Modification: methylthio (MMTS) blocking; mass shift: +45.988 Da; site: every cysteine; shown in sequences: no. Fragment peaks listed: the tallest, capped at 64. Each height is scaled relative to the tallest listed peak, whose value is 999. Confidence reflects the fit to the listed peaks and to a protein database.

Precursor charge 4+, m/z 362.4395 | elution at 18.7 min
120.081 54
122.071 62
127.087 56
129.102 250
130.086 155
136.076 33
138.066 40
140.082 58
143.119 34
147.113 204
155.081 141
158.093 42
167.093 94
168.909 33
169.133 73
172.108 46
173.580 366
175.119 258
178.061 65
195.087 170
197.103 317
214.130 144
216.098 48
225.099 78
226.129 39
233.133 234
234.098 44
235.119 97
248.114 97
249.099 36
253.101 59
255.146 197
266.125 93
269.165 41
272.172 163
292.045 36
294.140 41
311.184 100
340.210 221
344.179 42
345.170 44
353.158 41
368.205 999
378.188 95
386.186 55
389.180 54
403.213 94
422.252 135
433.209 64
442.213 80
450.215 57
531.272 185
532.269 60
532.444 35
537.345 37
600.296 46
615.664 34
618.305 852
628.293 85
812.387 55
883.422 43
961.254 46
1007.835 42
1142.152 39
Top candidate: GRPGPVAGHSQMPR
How sure: 99%
Close rivals: none
Precursor error: -1.5 ppm; Cleavages seen: 12 of 13; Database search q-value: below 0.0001; Protein's organism: Mus musculus; Stretches of unproven order: G1-R2
Assigned peaks: 175.119 y1 | 272.172 y2 | 403.213 y3 | 531.272 y4 | 618.305 y5 | 378.188 y6 2+ | 812.387 y7 | 883.422 y8 | 442.213 y8 2+ | 214.130 b2 | 311.184 b3 | 368.205 b4 | 233.133 b5 2+ | 158.093 y1-NH3 | 255.146 y2-NH3 | 386.186 y3-NH3 | 600.296 y5-H2O | 433.209 y8-H2O 2+ | 197.103 b2-NH3 | 340.210 a4 | 127.087 PG-CO internal | 155.081 PG internal | 167.093 GH-CO internal | 195.087 GH internal | 216.098 SQ internal | 225.099 HS internal | 266.125 AGH internal | 353.158 HSQ internal

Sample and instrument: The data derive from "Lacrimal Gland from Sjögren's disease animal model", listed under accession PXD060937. Derived from Mus musculus. Experimental condition: material: lacrimal gland; strain: BALB/c; health: healthy control; time: 38 weeks of age; extract: urea lysate, S-Trap tryptic digest. The peptides come from proteins digested with trypsin. Instrument: Orbitrap Fusion ETD (fragmentation by HCD).